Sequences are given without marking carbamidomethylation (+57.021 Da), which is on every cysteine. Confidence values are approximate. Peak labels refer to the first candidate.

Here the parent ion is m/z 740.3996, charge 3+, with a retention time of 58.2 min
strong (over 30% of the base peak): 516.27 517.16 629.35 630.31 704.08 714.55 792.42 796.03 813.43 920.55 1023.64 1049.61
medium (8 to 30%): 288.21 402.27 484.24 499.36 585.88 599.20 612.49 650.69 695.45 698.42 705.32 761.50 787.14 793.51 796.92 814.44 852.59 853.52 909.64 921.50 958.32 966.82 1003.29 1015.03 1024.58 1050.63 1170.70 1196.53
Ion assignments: 288.21 y2, 402.27 y3, 499.36 y4-NH3, 516.27 y4, 517.16 y4 isotope, 585.88 b10²⁺, 599.20 y9²⁺, 629.35 y5, 630.31 y5 isotope, 650.69 b11²⁺, 698.42 b6, 704.08 y11²⁺, 714.55 b12²⁺, 761.50 y12²⁺, 787.14 b13-H2O²⁺, 792.42 y6, 793.51 y6 isotope, 796.03 b13²⁺, 813.43 b7, 814.44 b7 isotope, 852.59 b14²⁺, 909.64 b15²⁺, 920.55 y7, 921.50 y7 isotope, 966.82 b16²⁺, 1003.29 y16²⁺, 1049.61 y8, 1050.63 y8 isotope, 1170.70 b10, 1196.53 y9
First choice: TIKQNLDPLFEQYINNLR
Certainty: 0.99
Formula: C100H159N27O30 | Theoretical neutral mass: 2218.1746 Da | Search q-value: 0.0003 | Species: Mus musculus | Observed mass: 2218.177 Da | Residues whose order the peaks leave open: T1-I2, K3-L6, P8-L9, L17-R18

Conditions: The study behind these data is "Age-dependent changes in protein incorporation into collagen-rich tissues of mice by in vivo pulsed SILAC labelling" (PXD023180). Taxon: Mus musculus. The sample: treatment: pulsed SILAC heavy lysine diet. Protein digestion was performed with trypsin. Which fragmentation method? CID. Fragment m/z values are accurate only to about 0.5.